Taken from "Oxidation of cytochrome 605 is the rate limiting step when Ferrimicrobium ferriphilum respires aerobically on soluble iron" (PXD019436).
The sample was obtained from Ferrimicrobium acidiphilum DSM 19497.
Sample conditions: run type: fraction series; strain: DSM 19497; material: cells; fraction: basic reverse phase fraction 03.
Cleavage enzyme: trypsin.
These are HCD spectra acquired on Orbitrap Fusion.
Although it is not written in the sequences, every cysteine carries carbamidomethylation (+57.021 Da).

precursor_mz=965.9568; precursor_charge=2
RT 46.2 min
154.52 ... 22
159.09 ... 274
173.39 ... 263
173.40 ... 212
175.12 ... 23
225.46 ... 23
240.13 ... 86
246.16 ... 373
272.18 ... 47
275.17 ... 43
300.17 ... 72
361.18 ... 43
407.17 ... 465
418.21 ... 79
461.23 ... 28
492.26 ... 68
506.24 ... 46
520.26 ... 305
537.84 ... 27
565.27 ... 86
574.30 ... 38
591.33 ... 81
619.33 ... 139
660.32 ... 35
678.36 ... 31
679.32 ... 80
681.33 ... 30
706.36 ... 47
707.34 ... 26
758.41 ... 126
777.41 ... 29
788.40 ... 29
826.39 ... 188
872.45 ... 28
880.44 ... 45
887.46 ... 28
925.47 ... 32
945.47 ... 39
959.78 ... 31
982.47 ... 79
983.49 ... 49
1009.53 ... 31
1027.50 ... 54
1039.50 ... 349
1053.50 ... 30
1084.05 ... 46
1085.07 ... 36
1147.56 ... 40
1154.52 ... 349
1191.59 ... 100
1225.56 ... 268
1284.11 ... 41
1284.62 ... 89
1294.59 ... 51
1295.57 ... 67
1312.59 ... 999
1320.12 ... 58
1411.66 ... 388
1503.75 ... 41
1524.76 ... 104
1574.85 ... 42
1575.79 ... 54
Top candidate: GYWLVSADGGVFNFGN(+0.98)AR, 99%
Modified residues: deamidation on N16
Calculated mass: 1929.9010 Da
Matched intensity: 72%
Bonds covered: 14 of 17
From protein: Uncharacterized protein (FEAC_00480, A0A0D8FXQ7)
Location: 153-170
Stretches of unproven order: G1-W3, G10-V11
Assignments: 159.09 (imm W), 175.12 (y_1), 246.16 (y_2), 272.18 (internal WL-CO), 300.17 (internal WL), 361.18 (y_3), 407.17 (b_3), 418.21 (y_4), 492.26 (a_4), 520.26 (b_4), 565.27 (y_5), 591.33 (a_5), 619.33 (b_5), 678.36 (a_6), 679.32 (y_6), 706.36 (b_6), 826.39 (y_7), 982.47 (y_9), 1039.50 (y_10), 1154.52 (y_11), 1225.56 (y_12), 1294.59 (y_13-H2O), 1295.57 (y_13-NH3), 1312.59 (y_13), 1411.66 (y_14), 1524.76 (y_15)